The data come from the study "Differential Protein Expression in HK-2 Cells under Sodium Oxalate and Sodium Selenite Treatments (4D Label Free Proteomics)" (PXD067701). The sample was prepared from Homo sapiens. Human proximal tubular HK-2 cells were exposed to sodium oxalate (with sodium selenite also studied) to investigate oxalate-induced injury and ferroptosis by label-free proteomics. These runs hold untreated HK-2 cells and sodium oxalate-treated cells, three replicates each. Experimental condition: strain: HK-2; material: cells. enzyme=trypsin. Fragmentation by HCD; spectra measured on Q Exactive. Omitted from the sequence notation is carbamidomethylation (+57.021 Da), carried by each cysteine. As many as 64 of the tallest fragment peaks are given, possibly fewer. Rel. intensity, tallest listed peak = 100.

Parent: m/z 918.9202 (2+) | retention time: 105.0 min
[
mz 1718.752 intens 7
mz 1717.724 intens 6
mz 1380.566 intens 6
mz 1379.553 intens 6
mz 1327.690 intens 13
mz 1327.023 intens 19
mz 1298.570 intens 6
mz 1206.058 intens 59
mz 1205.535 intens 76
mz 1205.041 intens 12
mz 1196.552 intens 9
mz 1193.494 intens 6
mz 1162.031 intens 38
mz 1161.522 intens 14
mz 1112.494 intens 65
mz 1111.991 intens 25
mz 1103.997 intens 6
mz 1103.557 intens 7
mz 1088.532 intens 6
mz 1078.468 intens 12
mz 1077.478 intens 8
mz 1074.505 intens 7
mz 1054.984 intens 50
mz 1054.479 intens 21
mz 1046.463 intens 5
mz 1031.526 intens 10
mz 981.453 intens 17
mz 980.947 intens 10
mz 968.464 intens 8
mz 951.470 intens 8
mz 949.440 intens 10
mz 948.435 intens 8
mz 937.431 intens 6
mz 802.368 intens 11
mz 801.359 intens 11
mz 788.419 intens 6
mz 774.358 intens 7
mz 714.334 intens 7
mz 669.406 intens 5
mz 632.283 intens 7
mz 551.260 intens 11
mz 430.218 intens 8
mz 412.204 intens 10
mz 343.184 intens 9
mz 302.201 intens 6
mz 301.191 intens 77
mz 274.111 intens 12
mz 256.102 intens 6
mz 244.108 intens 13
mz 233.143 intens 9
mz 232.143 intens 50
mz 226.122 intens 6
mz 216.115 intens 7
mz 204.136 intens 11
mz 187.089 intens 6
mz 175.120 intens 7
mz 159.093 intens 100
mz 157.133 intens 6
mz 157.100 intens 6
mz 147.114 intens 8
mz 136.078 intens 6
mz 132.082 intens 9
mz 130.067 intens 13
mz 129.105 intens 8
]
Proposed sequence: no reliable match
Measured neutral mass: 1835.826 Da